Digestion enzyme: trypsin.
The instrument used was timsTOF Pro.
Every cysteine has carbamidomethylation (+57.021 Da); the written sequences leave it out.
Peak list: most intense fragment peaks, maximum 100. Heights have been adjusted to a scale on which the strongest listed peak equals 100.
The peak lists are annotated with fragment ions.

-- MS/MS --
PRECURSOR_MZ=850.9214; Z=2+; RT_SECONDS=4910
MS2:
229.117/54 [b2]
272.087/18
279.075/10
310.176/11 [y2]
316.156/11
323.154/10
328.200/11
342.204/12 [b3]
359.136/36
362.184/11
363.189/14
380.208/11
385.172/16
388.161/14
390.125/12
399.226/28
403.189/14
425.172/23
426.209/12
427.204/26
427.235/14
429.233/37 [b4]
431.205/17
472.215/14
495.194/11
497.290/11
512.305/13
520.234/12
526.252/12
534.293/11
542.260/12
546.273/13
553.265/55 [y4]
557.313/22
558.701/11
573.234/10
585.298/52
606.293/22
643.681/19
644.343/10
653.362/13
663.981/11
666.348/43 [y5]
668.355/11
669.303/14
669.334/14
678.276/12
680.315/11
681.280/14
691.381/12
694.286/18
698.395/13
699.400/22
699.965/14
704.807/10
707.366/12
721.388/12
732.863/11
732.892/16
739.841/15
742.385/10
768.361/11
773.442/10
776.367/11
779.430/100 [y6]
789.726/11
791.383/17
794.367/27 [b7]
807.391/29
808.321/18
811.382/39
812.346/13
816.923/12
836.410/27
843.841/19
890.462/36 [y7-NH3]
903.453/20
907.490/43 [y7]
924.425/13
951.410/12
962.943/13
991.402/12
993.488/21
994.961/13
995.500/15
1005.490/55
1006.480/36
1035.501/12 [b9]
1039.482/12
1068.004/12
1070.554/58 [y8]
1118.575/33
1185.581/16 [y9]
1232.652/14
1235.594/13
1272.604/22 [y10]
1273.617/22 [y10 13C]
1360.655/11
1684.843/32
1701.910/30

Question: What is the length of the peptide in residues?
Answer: Residue count: 14.

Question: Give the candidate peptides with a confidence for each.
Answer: IDISSDYQLLNEYK
Match probability: 99%